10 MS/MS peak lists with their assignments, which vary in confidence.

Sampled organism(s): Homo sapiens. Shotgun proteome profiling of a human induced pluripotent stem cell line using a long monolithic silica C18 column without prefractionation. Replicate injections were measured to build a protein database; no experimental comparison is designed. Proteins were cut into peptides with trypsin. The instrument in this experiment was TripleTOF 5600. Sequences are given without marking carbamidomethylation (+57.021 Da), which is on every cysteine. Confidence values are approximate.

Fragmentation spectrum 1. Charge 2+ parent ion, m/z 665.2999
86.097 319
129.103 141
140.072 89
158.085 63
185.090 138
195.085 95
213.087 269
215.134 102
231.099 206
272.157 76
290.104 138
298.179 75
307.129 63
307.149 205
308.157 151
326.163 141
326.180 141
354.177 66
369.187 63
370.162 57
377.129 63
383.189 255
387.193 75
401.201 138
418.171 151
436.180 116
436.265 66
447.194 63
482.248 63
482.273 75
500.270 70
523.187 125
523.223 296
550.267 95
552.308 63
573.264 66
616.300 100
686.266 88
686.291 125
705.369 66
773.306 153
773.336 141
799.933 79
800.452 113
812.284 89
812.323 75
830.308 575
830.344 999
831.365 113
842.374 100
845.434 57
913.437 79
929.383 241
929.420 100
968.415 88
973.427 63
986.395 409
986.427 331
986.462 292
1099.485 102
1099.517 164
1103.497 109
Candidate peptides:
1) ETIGVGSYSECK 99%
Annotation: 86.097 [immonium L/I], 129.103 [y1-H2O], 213.087 [b2-H2O], 231.099 [b2], 307.149 [y2], 383.189 [b4-H2O], 401.201 [b4], 418.171 [y3-H2O], 436.180 [y3], 482.273 [b5-H2O], 500.270 [b5], 523.223 [y4], 550.267 [y10^2+], 686.291 [y5], 773.306 [y6], 812.323 [y7-H2O], 830.344 [y7], 929.420 [y8], 968.415 [y9-H2O], 986.427 [y9], 1099.517 [y10]

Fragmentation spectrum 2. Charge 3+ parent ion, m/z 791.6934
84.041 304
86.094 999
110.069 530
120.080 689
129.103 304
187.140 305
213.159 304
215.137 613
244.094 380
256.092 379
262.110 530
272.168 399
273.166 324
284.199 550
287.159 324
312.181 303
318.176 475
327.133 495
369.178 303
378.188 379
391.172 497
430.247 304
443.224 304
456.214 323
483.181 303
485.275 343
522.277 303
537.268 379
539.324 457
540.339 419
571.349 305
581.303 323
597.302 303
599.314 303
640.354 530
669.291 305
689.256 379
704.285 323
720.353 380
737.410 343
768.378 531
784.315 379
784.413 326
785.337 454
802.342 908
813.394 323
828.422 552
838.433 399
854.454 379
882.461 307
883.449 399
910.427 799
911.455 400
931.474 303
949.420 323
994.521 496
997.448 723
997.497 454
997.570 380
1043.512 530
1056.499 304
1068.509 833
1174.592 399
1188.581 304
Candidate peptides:
1) NCEEVGLFNELASPFENEFK 90%
Annotation: 86.094 [immonium L/I], 120.080 [immonium F], 129.103 [y1-H2O], 537.268 [y4], 689.256 [b6], 784.315 [b7-H2O], 802.342 [b7], 813.394 [y6], 910.427 [y7], 949.420 [b8], 997.448 [y8], 1068.509 [y9]

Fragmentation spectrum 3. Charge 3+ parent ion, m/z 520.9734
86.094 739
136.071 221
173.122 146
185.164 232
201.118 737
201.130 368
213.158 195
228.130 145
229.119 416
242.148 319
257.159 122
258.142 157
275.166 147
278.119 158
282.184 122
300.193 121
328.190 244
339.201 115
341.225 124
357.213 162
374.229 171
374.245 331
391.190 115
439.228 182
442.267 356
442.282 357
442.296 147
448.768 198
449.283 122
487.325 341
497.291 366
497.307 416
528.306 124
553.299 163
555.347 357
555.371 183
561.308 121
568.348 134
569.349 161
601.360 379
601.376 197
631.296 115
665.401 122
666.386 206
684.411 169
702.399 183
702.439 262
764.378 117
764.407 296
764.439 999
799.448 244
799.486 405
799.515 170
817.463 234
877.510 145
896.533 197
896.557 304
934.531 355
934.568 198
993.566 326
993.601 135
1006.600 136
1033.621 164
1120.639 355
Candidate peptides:
1) DIVISVGIYNLVQK 99%
Annotation: 86.094 [immonium L/I], 229.119 [b2], 257.159 [y2-H2O], 258.142 [y2-NH3], 300.193 [a3], 328.190 [b3], 357.213 [y3-NH3], 374.245 [y3], 487.325 [y4], 528.306 [b5], 601.360 [y5], 666.386 [b7-H2O], 764.439 [y6], 877.510 [y7], 934.531 [y8], 1033.621 [y9], 1120.639 [y10]

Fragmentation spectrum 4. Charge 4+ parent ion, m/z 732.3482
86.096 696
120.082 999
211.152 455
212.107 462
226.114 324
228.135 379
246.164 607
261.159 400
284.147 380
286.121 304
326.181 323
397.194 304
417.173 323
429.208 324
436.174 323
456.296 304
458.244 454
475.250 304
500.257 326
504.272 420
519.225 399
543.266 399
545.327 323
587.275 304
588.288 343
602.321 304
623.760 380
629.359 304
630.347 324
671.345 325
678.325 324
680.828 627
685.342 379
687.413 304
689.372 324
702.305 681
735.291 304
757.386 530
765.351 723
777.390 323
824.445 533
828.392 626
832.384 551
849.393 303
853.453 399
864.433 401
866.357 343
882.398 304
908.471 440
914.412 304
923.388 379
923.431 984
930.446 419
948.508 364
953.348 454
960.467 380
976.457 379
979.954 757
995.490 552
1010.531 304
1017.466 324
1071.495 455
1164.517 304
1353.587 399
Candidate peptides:
1) YPNKYESIIATLCENLDSLDEPDAR 90%
Annotation: 86.096 [immonium L/I], 458.244 [y4], 587.275 [y5], 702.305 [y6], 777.390 [b13^2+], 882.398 [b7], 995.490 [b8], 1017.466 [y9]

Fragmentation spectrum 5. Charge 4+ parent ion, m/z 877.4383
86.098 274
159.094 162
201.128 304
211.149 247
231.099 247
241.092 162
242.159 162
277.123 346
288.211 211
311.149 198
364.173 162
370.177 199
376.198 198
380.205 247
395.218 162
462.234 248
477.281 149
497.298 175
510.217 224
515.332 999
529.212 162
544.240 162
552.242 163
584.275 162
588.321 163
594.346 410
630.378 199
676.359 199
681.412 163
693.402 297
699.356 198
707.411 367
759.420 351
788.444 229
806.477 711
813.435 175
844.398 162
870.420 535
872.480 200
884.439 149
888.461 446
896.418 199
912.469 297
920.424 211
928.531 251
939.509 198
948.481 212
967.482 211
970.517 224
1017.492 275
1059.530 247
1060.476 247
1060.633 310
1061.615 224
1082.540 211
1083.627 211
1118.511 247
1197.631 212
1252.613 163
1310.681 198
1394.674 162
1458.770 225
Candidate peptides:
1) IPPNATLVFEVELFEFKGEDLTEEEDGGIIR 60%
2) something else 40%
Annotation: 86.098 [immonium L/I], 380.205 [y7^2+], 462.234 [internal EFKG], 515.332 [y5], 707.411 [b7], 806.477 [b8], 870.420 [y8-H2O], 1017.492 [y9], 1118.511 [y10], 1310.681 [b12]

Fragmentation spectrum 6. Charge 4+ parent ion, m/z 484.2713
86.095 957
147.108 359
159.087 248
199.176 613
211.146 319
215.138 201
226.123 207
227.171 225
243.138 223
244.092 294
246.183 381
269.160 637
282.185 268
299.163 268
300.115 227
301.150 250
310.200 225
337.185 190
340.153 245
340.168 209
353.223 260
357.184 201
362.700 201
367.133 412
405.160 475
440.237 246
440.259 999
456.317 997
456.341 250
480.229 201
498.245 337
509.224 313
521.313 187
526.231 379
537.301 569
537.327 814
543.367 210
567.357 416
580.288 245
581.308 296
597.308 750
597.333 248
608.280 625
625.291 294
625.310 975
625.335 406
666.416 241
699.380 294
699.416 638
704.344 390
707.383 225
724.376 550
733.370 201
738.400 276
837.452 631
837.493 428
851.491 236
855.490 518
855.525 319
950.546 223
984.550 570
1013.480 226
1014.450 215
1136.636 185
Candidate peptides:
1) VPAGNWVLIEGVDQPIVK 90%
Annotation: 86.095 [immonium L/I], 246.183 [y2], 456.317 [y4], 567.357 [y5-NH3], 597.333 [y11-NH3^2+], 608.280 [b6-NH3], 625.310 [b6], 699.416 [y6], 724.376 [b7], 837.452 [b8], 837.493 [y8-H2O], 855.490 [y8], 950.546 [b9], 984.550 [y9]

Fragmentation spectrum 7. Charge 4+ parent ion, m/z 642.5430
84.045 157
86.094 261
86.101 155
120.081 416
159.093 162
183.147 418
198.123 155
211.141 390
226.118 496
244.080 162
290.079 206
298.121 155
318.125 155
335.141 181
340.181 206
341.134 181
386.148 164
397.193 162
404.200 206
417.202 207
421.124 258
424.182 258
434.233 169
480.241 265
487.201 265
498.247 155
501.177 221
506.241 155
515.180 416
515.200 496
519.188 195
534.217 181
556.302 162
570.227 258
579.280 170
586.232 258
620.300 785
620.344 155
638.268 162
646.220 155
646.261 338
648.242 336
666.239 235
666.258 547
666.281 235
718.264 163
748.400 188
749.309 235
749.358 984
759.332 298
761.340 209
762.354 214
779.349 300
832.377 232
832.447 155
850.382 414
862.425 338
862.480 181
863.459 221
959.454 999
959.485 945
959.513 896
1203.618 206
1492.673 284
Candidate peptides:
1) CGETAFIAPQCEMIPIEWVCR 90%
Annotation: 84.045 [immonium E-H2O], 86.094 [immonium L/I], 120.081 [immonium F], 159.093 [immonium W], 318.125 [y2-NH3], 386.148 [internal PQC], 421.124 [internal CEM], 480.241 [y7^2+], 501.177 [b5-H2O], 519.188 [b5], 620.300 [y4], 648.242 [b6-H2O], 666.258 [b6], 761.340 [b7-H2O], 779.349 [b7], 832.377 [b8-H2O], 850.382 [b8], 862.425 [y6], 959.485 [y7], 1203.618 [y9], 1492.673 [y11]

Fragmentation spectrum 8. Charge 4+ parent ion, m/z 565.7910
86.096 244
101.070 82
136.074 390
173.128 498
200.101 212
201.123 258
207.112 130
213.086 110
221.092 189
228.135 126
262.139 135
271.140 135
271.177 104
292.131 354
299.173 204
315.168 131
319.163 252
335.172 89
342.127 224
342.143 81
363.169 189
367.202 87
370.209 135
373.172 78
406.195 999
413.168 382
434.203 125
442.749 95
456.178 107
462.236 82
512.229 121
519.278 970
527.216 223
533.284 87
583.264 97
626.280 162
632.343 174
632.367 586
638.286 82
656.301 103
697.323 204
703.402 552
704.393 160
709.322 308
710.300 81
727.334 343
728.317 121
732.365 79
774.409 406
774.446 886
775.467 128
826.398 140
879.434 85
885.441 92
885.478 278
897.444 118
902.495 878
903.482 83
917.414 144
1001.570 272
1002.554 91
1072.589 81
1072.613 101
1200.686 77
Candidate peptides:
1) SINPDEAVAYGAAVQAAILSGDK 99%
Annotation: 86.096 [immonium L/I], 101.070 [immonium Q], 136.074 [immonium Y], 173.128 [a2], 201.123 [b2], 213.086 [internal PD], 221.092 [internal YG], 228.135 [internal IN], 262.139 [y2], 271.140 [internal QAA], 292.131 [internal AYG], 299.173 [internal AVQ], 315.168 [b3], 319.163 [y3], 363.169 [internal AYGA], 370.209 [internal AAVQ], 373.172 [internal LSGD], 406.195 [y4], 413.168 [internal PDEA], 442.749 [y9-H2O^2+], 456.178 [internal NPDE], 519.278 [y5], 632.367 [y6], 638.286 [b6-H2O], 656.301 [b6], 703.402 [y7], 709.322 [b7-H2O], 710.300 [b7-NH3], 727.334 [b7], 774.446 [y8], 826.398 [b8], 879.434 [b9-H2O], 885.478 [y9-NH3], 897.444 [b9], 902.495 [y9], 1001.570 [y10], 1072.589 [y11]

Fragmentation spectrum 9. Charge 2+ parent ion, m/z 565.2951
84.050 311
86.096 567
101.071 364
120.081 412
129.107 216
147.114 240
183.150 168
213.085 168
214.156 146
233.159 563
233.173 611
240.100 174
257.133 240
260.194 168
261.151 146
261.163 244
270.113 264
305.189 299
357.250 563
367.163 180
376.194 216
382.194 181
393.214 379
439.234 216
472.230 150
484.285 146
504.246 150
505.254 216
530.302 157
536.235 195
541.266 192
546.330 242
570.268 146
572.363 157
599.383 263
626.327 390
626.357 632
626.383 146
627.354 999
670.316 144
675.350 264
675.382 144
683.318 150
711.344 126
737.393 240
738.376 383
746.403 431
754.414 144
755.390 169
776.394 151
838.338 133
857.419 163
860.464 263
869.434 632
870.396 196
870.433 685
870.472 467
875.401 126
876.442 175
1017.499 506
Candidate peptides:
1) LFDQPGDPLK 99%
Annotation: 86.096 [immonium L/I], 101.071 [immonium Q], 120.081 [immonium F], 147.114 [y1], 260.194 [y2], 261.163 [b2], 357.250 [y3], 367.163 [internal PGDP], 376.194 [b3], 504.246 [b4], 626.357 [y6], 737.393 [y7-NH3], 754.414 [y7], 869.434 [y8], 870.396 [b8], 870.433 [y8 iso1]

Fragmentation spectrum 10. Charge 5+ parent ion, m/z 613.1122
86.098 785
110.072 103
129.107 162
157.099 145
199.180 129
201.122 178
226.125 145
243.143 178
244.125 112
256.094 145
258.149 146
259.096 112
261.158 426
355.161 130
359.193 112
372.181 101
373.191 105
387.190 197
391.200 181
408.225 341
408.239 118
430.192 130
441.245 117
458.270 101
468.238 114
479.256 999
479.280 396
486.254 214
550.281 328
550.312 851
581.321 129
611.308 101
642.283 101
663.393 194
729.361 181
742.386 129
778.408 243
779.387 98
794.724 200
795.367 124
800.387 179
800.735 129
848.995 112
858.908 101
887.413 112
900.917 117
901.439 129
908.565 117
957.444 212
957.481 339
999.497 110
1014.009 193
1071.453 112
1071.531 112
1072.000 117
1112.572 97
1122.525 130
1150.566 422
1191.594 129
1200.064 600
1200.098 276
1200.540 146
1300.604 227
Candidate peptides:
1) VGTDLLEEEITKFEEHVQSVDIAAFNK 90%
Annotation: 86.098 [immonium L/I], 110.072 [immonium H], 157.099 [b2], 244.125 [y2-NH3], 258.149 [b3], 261.158 [y2], 355.161 [b4-H2O], 387.190 [internal GTDL], 391.200 [y3-NH3], 408.225 [y3], 430.192 [internal QSVD], 468.238 [b5-H2O], 479.256 [y4], 486.254 [b5], 581.321 [b6-H2O], 663.393 [y6], 729.361 [y13^2+], 778.408 [y7], 800.387 [b21^3+], 858.908 [b15-NH3^2+], 1191.594 [b21-NH3^2+], 1200.098 [b21^2+]